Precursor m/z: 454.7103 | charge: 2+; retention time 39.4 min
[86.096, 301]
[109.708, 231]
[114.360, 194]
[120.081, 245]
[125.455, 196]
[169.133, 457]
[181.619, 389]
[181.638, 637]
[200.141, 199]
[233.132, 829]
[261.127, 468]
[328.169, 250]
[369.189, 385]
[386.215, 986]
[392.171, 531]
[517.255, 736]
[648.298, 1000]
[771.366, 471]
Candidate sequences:
1) M[+15.9949]LMMPGGR	0.90
Formula: C36H65N11O10S3
Precursor mass error: -1.9 ppm
Cleavages seen: 3 of 7
Neutral mass: 907.406 Da
Fragment assignments: y6 = 648.298 | y4 = 386.215 | a2 = 233.132 | y5 = 517.255 | b3 = 392.171 | b2 = 261.127 | y4-NH3 = 369.189 | imm L/I = 86.096 | b3-CH4SO = 328.169

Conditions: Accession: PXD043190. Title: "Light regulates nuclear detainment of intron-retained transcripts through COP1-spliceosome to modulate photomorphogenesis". Origin (species): Arabidopsis thaliana. Peptides were produced with trypsin as the protease. Instrument: Orbitrap Fusion, HCD.